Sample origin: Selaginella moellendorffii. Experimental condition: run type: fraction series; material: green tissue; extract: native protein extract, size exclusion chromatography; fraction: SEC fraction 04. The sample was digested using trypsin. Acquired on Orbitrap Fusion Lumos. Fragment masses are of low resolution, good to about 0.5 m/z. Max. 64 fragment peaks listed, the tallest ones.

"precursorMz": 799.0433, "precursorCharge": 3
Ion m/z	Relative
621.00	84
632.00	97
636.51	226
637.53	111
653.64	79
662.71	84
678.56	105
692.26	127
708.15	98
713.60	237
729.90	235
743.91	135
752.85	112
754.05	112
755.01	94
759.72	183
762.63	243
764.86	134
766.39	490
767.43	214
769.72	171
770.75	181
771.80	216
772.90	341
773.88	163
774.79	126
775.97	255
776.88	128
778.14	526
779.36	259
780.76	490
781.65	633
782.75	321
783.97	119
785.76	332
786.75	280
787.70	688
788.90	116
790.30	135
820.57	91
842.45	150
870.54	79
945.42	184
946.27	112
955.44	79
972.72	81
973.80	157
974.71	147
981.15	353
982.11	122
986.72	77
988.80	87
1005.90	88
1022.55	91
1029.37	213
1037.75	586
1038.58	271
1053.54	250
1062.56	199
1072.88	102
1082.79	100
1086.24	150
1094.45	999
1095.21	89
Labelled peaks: y14(2+) at 762.63, y17(2+) +NHD at 945.42, y18(2+) +A at 981.15, y19(2+) +I at 1037.75, y20(2+) +L at 1094.45, b14(2+) at 785.76, b16(2+) +LG at 870.54, y9-H2O at 955.44, b18-H2O(2+) at 986.72
Peptide call: AHLIANHDGHQEVM[Oxidation]LGYSDSGK [probable, 90%]
Formula: C101H155N31O35S | Calculated monoisotopic mass: 2394.1023 Da | Precursor mass error: +2.4 ppm | Explained intensity: 22% | Backbone bonds with an ion: 7 of 21 | Precursor neutral mass: 2394.108 Da